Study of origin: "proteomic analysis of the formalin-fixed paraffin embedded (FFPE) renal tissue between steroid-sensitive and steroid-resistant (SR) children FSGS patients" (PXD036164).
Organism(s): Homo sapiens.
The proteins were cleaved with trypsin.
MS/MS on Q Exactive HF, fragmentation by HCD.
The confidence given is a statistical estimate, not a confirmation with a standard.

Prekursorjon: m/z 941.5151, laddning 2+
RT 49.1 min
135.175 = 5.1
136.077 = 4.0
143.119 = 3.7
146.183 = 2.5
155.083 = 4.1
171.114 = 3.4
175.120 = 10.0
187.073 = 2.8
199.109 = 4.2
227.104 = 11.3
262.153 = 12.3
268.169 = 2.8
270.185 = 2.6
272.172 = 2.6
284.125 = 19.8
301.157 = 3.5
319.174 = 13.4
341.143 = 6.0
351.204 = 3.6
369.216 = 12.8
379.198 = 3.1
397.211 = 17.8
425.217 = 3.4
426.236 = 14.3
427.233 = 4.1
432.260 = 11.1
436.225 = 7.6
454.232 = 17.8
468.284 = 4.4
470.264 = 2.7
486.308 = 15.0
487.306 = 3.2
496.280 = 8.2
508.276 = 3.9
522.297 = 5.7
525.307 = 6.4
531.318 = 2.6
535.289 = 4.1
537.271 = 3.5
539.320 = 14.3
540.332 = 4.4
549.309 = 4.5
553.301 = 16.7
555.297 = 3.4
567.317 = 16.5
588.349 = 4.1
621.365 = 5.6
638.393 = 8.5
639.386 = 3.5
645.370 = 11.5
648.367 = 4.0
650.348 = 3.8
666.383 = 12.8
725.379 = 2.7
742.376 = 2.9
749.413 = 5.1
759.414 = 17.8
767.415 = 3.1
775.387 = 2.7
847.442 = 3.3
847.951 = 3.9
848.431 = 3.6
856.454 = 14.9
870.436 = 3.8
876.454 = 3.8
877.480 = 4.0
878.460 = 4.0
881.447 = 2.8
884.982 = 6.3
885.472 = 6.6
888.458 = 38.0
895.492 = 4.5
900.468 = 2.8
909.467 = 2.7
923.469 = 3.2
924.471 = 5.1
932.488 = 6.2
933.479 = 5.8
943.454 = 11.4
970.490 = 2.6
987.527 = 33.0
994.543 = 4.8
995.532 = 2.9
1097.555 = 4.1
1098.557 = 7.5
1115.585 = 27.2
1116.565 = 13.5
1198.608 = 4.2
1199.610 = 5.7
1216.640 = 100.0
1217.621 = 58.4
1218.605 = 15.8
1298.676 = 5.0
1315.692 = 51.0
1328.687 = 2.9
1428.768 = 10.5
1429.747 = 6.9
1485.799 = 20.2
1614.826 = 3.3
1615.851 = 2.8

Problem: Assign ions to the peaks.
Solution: 175.12 (y1 +R), 262.15 (y2 +S), 319.17 (y3 +G), 432.26 (y4 +L), 588.35 (y6 +GV), 645.37 (y7 +G), 759.41 (y8 +N), 888.46 (y9 +E), 987.53 (y10 +V), 1115.59 (y11 +Q), 1216.64 (y12 +T), 1315.69 (y13 +V), 1428.77 (y14 +L), 1485.80 (y15 +G), 856.45 (y17++ +PE), 171.11 (b2 +IG), 268.17 (b3 +P), 397.21 (b4 +E), 454.23 (b5 +G), 567.32 (b6 +L), 666.38 (b7 +V), 895.49 (b9 +TQ), 870.44 (y9-H2O), 970.49 (y10-NH3), 1098.56 (y11-NH3), 1198.61 (y12-H2O), 1199.61 (y12-NH3), 1298.68 (y13-NH3), 847.44 (y17-H2O++), 847.95 (y17-NH3++), 876.45 (y18-NH3++), 379.20 (b4-H2O), 436.23 (b5-H2O), 549.31 (b6-H2O), 648.37 (b7-H2O), 749.41 (b8-H2O), 877.48 (b9-H2O), 878.46 (b9-NH3), 143.12 (a2), 369.22 (a4), 426.24 (a5), 539.32 (a6), 638.39 (a7), 155.08 (internal-GP), 187.07 (internal-EG), 199.11 (internal-PE-CO), 227.10 (internal-PE), 270.19 (internal-GLV), 284.13 (internal-GPE), 496.28 (internal-PEGLV)

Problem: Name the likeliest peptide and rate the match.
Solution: IGPEGLVTQVENGGVLGSR [near certain, 99%]

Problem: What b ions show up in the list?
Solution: b2, b3, b4, b5, b6, b7 and b9.